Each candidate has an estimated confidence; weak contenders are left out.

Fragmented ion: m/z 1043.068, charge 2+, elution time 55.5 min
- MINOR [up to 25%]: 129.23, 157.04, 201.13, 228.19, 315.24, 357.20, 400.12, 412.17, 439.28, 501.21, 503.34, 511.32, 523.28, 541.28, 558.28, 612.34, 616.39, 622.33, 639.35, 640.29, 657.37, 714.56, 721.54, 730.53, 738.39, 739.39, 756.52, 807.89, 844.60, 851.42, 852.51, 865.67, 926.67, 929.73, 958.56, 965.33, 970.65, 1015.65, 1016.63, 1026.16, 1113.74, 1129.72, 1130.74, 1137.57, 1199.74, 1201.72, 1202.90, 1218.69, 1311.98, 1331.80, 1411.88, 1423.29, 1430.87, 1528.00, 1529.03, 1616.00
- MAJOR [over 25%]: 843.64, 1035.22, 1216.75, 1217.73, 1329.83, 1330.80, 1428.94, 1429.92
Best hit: GVAENSVVISNGDINLSLRK (prob. 99%)
PTMs: none | Chemical formula: C88H153N27O31 | Matched intensity: 72% | Backbone bonds with an ion: 14 of 19 | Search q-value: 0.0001 | Protein match: Coilin (COIL, P38432) | Position in protein: 89-108 | Stretches of unproven order: G1-V2, N5-S6, S17-K20
Fragment ions:
1216.75: y11
1329.83: y12
1330.80: y12 M+1
1217.73: y11 M+1
1428.94: y13
1429.92: y13 M+1
843.64: y7
1015.65: y9
1129.72: y10
965.33: y18++
640.29: b7-NH3
1130.74: y10 M+1
503.34: y4
657.37: b7
1529.03: y14 M+1
639.35: b7-H2O
1528.00: y14
739.39: b8-NH3
541.28: b6-NH3
844.60: y7 M+1
1199.74: y11-NH3
730.53: y6
558.28: b6
756.52: b8
851.42: b9-H2O
228.19: b3
357.20: b4
929.73: y17++
958.56: y8
129.23: a2 or y1-H2O
738.39: b8-H2O
157.04: b2
616.39: y5
1411.88: y13-NH3

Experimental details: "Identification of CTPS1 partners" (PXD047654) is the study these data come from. The origin of the sample is Homo sapiens. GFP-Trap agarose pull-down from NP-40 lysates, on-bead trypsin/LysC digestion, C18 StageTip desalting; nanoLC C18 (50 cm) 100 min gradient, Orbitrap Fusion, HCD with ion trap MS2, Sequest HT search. Conditions of this sample: strain: HEK293T; material: cells; extract: GFP-Trap immunoprecipitate, on-bead tryptic digest. Digestion protease: trypsin. Measured on Orbitrap Fusion (HCD). Fragment masses are of low resolution, good to about 0.5 m/z.